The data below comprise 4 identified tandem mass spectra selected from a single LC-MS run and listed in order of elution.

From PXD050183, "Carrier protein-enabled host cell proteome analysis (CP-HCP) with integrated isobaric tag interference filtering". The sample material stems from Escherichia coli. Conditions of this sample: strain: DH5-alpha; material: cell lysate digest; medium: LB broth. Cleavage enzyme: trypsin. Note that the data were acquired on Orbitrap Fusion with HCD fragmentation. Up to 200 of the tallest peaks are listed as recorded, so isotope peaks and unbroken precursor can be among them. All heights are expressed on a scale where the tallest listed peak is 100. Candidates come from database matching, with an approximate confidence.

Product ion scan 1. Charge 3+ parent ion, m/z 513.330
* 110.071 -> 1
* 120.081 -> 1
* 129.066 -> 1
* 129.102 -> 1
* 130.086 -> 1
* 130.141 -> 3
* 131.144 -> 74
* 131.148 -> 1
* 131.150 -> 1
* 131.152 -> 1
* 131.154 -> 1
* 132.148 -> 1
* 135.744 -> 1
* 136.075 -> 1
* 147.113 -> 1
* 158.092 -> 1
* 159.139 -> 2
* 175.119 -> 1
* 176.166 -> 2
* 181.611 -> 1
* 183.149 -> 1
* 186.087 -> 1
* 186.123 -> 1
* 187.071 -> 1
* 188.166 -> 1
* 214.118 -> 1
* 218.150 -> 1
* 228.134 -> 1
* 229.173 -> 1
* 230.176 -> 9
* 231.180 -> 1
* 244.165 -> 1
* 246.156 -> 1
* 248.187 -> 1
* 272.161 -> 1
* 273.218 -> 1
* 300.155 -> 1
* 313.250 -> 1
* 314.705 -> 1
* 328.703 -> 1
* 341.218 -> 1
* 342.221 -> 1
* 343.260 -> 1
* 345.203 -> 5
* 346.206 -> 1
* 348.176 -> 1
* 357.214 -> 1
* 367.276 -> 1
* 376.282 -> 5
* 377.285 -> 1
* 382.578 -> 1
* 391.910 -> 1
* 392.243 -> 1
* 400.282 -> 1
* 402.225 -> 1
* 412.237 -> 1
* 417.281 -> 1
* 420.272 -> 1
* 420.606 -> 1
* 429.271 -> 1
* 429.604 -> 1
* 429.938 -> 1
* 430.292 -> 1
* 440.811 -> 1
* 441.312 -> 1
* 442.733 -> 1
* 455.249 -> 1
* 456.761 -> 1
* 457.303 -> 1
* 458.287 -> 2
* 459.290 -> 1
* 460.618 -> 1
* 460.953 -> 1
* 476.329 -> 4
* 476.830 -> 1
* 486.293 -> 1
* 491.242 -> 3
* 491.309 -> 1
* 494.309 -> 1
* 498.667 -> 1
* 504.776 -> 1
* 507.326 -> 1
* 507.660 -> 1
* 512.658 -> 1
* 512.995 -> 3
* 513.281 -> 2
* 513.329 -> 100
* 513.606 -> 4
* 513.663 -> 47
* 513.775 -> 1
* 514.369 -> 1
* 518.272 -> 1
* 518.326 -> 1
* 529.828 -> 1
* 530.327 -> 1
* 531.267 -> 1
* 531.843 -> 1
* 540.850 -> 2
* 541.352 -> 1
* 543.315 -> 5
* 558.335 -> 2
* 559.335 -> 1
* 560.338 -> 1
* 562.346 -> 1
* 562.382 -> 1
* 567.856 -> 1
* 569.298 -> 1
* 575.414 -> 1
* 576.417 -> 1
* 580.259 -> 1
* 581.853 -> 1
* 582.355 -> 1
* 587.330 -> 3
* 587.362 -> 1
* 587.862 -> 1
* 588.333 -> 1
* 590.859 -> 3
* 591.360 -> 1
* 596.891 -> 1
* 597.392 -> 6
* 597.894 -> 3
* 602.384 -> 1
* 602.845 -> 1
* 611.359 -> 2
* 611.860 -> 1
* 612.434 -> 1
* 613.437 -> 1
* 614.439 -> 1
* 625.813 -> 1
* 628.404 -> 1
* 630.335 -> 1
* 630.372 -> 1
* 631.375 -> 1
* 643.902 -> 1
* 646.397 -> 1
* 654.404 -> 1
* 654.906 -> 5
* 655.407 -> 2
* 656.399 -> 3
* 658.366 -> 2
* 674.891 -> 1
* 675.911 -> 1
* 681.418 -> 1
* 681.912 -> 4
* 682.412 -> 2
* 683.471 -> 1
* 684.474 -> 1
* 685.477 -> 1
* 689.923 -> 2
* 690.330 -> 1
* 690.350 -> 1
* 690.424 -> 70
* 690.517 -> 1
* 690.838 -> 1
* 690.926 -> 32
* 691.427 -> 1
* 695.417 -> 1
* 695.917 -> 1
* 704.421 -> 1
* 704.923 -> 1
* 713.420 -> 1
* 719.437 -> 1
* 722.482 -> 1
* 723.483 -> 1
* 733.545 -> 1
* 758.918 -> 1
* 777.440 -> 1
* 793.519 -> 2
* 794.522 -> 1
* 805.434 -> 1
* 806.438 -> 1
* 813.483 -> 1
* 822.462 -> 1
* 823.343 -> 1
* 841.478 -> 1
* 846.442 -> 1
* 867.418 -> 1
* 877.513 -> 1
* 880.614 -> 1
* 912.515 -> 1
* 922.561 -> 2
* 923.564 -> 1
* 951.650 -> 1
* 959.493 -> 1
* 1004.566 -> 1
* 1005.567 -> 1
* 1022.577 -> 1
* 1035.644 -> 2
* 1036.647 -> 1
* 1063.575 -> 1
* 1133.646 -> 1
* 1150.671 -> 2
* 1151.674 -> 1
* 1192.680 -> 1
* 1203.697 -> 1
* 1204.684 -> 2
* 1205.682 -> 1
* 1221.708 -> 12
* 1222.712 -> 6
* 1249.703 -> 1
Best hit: (tmt)-DIEAFK(tmt)K(tmt)
Chance of being right: 99%
Assignments: 120.081 immonium F, 130.141 tag reporter, 131.144 tag reporter, 131.148 tag reporter, 131.150 tag reporter, 131.152 tag reporter, 345.203 b1, 346.206 b1 M+1, 367.276 y2^2, 376.282 y1, 377.285 y1 M+1, 430.292 a2, 440.811 y3^2, 441.312 y3^2 M+1, 458.287 b2, 459.290 b2 M+1, 476.329 y4^2, 476.830 y4^2 M+1, 507.326 precursor-H2O^3, 507.660 precursor-H2O^3 M+1, 513.329 precursor^3, 513.663 precursor^3 M+1, 531.843 y5-H2O^2, 540.850 y5^2, 541.352 y5^2 M+1, 581.853 b6^2, 582.355 b6^2 M+1, 587.330 b3, 588.333 b3 M+1, 597.392 y6^2, 597.894 y6^2 M+1, 630.372 a4, 631.375 a4 M+1, 658.366 b4, 733.545 y2, 777.440 a5, 805.434 b5, 806.438 b5 M+1, 880.614 y3, 951.650 y4

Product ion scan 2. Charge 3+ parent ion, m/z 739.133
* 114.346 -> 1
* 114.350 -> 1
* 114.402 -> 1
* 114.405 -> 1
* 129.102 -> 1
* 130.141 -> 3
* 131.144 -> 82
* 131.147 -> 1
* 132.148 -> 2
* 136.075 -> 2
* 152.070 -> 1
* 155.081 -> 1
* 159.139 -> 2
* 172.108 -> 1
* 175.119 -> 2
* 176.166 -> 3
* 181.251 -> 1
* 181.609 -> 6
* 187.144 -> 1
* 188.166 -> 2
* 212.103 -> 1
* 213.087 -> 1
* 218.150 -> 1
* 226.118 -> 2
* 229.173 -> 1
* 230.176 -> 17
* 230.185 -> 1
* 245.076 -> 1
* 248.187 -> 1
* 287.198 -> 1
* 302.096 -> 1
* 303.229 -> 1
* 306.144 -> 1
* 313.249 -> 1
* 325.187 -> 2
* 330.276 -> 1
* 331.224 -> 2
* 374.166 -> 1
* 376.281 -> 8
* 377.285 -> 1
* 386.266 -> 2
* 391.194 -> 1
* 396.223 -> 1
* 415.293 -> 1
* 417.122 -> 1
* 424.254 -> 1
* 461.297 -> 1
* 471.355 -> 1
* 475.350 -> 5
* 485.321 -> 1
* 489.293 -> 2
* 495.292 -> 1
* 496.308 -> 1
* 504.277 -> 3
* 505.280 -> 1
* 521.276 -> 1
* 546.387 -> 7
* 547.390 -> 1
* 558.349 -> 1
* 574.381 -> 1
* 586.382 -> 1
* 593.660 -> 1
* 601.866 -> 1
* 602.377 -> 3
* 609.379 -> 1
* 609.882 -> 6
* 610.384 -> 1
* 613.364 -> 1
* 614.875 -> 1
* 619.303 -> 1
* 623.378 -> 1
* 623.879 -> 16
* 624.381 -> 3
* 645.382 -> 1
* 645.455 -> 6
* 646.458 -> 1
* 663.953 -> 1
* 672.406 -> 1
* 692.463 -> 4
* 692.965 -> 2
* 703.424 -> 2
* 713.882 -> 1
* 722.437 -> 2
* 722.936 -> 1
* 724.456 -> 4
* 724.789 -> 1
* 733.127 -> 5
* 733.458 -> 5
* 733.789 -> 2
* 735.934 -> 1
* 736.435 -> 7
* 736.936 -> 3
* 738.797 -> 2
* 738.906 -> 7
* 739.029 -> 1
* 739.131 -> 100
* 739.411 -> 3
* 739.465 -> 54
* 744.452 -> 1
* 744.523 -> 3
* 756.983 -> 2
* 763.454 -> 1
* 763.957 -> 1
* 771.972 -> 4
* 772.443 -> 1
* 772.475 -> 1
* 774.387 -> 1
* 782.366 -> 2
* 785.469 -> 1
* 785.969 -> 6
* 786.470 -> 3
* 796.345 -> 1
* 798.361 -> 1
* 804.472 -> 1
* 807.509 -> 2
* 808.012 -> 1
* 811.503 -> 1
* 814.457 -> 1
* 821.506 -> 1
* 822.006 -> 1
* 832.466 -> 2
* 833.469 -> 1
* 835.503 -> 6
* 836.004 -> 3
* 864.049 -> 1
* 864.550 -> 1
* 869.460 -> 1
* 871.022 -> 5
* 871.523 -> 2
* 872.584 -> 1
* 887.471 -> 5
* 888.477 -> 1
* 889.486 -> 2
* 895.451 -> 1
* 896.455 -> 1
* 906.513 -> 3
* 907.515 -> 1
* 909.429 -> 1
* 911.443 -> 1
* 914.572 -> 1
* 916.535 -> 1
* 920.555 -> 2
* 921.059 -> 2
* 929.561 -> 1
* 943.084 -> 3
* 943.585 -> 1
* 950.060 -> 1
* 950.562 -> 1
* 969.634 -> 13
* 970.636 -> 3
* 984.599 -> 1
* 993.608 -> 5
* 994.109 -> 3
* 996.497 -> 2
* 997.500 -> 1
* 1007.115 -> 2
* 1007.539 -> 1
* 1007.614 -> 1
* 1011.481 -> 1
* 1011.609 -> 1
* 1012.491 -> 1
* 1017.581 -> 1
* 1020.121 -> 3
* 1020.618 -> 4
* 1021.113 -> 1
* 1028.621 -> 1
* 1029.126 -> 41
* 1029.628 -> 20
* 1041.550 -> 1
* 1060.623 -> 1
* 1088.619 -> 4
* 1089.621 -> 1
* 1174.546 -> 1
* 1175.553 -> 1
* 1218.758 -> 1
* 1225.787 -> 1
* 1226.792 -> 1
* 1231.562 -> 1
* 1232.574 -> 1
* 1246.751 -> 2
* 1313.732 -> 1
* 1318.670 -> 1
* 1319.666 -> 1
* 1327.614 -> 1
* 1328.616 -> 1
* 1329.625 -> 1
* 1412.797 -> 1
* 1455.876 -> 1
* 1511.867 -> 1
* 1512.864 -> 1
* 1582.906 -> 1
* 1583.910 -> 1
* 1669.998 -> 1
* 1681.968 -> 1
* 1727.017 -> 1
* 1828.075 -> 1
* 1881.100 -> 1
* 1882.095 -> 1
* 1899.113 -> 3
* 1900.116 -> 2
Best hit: (tmt)-TGTLTEGK(tmt)PQVVAVK(tmt)
Chance of being right: 99%
Assignments: 130.141 tag reporter, 131.144 tag reporter, 131.147 tag reporter, 132.148 tag reporter M+1, 226.118 int. PQ, 303.229 a1, 325.187 int. PQV, 331.224 b1, 376.281 y1, 377.285 y1 M+1, 415.293 int. GK(tmt), 461.297 a3, 475.350 y2, 485.321 y7^2, 489.293 b3, 546.387 y3, 547.390 y3 M+1, 574.381 a4, 602.377 b4, 614.875 b8-H2O^2, 623.879 b8^2, 624.381 b8^2 M+1, 645.382 int. TEGK(tmt), 645.455 y4, 646.458 y4 M+1, 663.953 y8^2, 672.406 b9^2, 692.463 y9^2, 692.965 y9^2 M+1, 703.424 b5, 733.127 precursor-H2O^3, 733.458 precursor-H2O^3 M+1, 733.789 precursor-H2O^3 M+2, 736.435 b10^2, 736.936 b10^2 M+1, 739.131 precursor^3, 739.465 precursor^3 M+1, 744.523 y5, 756.983 y10^2, 785.969 b11^2, 786.470 b11^2 M+1, 804.472 a6, 807.509 y11^2, 808.012 y11^2 M+1, 814.457 b6-H2O, 832.466 b6, 833.469 b6 M+1, 835.503 b12^2, 836.004 b12^2 M+1, 864.049 y12^2, 864.550 y12^2 M+1, 871.022 b13^2, 871.523 b13^2 M+1, 872.584 y6, 889.486 b7, 914.572 y13^2, 920.555 b14^2, 921.059 b14^2 M+1, 943.084 y14^2, 943.585 y14^2 M+1, 969.634 y7, 970.636 y7 M+1, 1218.758 a8, 1246.751 b8, 1669.998 b12

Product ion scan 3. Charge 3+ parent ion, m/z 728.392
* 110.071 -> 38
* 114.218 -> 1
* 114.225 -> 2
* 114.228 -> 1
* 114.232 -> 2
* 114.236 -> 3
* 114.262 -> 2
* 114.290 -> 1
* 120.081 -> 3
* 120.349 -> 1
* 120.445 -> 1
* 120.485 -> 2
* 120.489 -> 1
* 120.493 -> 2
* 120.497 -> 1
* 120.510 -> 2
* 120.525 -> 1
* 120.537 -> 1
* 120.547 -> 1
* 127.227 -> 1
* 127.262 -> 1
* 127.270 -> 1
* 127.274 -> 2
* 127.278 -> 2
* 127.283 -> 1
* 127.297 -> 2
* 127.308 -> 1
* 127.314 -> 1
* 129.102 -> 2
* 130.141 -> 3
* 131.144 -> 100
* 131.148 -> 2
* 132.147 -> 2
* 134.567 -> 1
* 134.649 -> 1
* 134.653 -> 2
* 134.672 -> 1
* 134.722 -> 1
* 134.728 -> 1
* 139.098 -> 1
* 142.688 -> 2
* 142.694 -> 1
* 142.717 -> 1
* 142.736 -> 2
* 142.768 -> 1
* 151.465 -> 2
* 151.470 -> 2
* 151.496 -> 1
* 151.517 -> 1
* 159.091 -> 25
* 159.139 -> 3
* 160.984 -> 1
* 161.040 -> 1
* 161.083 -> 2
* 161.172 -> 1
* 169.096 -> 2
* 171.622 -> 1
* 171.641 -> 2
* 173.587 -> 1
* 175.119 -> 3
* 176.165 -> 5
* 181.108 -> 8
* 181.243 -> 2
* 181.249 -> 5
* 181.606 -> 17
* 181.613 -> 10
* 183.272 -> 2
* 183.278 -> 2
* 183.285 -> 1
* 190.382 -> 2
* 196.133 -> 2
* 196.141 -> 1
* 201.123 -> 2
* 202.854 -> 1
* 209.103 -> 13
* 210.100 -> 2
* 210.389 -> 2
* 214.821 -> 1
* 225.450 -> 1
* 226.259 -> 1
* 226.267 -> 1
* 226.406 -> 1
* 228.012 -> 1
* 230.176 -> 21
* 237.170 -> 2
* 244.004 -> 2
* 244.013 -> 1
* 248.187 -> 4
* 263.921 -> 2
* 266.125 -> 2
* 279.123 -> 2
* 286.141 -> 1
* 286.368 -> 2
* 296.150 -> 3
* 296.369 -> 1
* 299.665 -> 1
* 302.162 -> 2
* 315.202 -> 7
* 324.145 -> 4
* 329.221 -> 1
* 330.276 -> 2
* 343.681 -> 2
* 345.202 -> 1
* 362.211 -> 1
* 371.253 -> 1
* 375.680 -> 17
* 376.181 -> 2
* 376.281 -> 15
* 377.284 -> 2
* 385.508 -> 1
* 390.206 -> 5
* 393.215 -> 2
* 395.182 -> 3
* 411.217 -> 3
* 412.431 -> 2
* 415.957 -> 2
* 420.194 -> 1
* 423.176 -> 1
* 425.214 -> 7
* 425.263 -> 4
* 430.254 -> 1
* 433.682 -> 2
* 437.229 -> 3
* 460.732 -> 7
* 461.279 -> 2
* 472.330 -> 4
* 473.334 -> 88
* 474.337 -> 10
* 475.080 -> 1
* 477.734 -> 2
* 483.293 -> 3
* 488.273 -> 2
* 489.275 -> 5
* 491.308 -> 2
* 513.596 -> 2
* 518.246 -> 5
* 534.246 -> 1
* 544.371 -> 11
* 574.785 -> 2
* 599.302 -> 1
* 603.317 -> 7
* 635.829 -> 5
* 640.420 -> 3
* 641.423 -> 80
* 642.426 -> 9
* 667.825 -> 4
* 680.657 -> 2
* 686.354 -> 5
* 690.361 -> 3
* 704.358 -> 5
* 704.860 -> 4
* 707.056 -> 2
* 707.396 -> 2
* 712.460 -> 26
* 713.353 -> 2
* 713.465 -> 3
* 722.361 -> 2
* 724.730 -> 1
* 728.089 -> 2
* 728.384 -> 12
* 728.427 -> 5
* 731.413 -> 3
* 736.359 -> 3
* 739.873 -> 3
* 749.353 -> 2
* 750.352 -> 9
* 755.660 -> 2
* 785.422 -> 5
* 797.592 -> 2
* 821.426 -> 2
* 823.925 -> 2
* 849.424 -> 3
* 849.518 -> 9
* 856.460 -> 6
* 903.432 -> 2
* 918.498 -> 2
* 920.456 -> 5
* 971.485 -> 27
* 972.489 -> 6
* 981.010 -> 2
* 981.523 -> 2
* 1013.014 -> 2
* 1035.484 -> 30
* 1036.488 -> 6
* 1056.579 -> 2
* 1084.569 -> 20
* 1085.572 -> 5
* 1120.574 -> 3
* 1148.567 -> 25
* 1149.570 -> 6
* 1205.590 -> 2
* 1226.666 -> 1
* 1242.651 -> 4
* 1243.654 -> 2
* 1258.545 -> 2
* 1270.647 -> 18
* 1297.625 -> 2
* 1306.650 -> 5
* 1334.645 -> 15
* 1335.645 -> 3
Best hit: (tmt)-C(cam)VNM(ox)VADLWHAPAPK(tmt)
Chance of being right: 99%
Assignments: 110.071 immonium H, 130.141 tag reporter, 131.144 tag reporter, 131.148 tag reporter, 132.147 tag reporter M+1, 159.091 immonium W, 169.096 int. AP, 181.108 int. HA-CO, 209.103 int. HA, 237.170 y2^2, 286.141 int. VAD, 296.150 int. WH-CO, 324.145 int. WH, 362.211 a1, 376.281 y1, 377.284 y1 M+1, 390.206 b1, 425.263 y6^2, 437.229 int. LWH, 461.279 a2, 473.334 y2, 474.337 y2 M+1, 489.275 b2, 544.371 y3, 603.317 b3, 641.423 y4, 642.426 y4 M+1, 686.354 b4-CH4SO, 707.056 precursor-CH4SO^3, 707.396 precursor-CH4SO^3 M+1, 712.460 y5, 713.465 y5 M+1, 722.361 a4, 736.359 b10^2, 750.352 b4, 785.422 b5-CH4SO, 821.426 a5, 849.424 b5, 849.518 y6, 856.460 b6-CH4SO, 903.432 b6-NH3, 920.456 b6, 971.485 b7-CH4SO, 972.489 b7-CH4SO M+1, 1035.484 b7, 1036.488 b7 M+1, 1084.569 b8-CH4SO, 1085.572 b8-CH4SO M+1, 1120.574 a8, 1148.567 b8, 1149.570 b8 M+1, 1270.647 b9-CH4SO, 1306.650 a9, 1334.645 b9, 1335.645 b9 M+1

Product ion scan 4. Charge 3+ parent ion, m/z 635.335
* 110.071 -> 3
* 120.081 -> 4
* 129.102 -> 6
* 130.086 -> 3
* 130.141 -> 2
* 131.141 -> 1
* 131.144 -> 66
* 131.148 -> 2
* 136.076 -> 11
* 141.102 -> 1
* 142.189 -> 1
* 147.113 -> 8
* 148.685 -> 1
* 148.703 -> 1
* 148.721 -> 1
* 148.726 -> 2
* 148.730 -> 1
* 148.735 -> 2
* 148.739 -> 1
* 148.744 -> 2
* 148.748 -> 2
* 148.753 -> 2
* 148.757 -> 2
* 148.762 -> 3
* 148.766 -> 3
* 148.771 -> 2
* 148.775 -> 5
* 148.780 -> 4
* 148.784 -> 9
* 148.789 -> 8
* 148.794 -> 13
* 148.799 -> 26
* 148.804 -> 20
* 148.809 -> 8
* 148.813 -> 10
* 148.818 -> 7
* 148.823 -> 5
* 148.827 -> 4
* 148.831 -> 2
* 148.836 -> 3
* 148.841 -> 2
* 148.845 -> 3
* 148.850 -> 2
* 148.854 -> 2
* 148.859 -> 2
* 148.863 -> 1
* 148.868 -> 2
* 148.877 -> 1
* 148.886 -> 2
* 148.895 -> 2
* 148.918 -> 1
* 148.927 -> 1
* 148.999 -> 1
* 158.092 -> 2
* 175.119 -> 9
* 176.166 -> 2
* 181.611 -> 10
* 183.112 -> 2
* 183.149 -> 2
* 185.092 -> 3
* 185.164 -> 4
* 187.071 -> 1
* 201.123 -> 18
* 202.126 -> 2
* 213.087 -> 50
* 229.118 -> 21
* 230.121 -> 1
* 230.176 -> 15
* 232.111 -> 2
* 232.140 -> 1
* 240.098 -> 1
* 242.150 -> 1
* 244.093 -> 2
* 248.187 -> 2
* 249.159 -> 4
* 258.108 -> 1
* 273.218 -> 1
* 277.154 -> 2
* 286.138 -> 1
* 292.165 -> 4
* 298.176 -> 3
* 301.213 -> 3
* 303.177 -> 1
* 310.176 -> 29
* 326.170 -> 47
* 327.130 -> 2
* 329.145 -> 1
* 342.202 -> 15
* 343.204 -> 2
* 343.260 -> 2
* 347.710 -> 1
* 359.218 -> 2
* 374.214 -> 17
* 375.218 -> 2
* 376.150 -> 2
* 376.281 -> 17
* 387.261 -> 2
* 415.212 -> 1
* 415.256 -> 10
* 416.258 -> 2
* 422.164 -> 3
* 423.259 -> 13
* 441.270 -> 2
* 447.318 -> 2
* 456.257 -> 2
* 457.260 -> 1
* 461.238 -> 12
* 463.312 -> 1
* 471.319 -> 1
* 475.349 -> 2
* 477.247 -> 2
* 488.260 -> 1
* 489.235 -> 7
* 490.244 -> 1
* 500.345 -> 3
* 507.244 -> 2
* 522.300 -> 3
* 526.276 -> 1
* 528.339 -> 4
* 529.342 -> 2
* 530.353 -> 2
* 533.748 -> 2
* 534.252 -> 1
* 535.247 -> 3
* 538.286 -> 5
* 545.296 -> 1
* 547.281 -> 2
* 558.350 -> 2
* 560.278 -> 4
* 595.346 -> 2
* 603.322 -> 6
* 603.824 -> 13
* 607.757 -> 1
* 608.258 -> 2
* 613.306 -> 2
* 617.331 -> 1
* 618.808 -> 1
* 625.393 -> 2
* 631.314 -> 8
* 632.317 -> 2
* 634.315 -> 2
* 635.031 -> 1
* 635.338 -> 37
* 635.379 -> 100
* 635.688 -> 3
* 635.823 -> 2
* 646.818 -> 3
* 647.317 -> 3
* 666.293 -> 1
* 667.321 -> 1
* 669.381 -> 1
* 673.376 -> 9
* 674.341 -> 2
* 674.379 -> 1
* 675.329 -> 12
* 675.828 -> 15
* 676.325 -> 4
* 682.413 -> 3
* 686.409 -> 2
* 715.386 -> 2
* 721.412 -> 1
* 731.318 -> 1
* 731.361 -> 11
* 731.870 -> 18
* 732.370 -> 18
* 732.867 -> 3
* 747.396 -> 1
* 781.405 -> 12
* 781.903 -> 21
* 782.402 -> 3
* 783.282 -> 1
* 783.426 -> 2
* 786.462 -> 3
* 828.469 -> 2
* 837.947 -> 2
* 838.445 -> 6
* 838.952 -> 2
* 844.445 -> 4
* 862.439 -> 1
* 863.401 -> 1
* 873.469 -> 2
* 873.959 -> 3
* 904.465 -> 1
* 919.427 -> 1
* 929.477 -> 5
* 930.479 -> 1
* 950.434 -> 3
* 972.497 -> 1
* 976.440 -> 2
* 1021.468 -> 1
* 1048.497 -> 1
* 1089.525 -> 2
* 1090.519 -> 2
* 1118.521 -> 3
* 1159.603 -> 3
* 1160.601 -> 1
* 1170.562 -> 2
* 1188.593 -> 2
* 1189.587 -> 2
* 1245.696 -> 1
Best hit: (tmt)-IASGDLPASSYSFGFR
Chance of being right: 90%
Assignments: 120.081 immonium F, 130.141 tag reporter, 131.141 tag reporter, 131.144 tag reporter, 131.148 tag reporter, 136.076 immonium Y, 158.092 y1-NH3, 175.119 y1, 343.260 b1, 526.276 y4, 530.353 a4, 558.350 b4, 613.306 y5, 673.376 b5, 674.379 b5 M+1, 786.462 b6, 863.401 y7, 950.434 y8, 1021.468 y9, 1118.521 y10